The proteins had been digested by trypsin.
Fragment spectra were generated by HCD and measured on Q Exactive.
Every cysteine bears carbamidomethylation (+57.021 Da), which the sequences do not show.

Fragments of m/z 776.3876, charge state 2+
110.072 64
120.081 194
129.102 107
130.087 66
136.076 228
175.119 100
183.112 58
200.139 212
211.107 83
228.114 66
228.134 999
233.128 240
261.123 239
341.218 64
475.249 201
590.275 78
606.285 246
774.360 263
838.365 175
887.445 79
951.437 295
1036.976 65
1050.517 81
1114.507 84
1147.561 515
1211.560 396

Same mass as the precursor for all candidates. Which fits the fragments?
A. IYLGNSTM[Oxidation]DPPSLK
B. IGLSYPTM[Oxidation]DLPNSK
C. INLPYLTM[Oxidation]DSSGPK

Choice C, INLPYLTM[Oxidation]DSSGPK.

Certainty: 99%
What each peak is: y1-18 = 129.102 | y1-17 = 130.087 | immonium Y = 136.076 | a2 = 200.139 | b2-17 = 211.107 | b2 = 228.134 | internal PY-28 = 233.128 | internal PY = 261.123 | b3 = 341.218 | y5 = 475.249 | y6 = 590.275 | y11^2 = 606.285 | y8-64 = 774.360 | y8 = 838.365 | y9-64 = 887.445 | y9 = 951.437 | y10 = 1114.507 | y11-64 = 1147.561 | y11 = 1211.560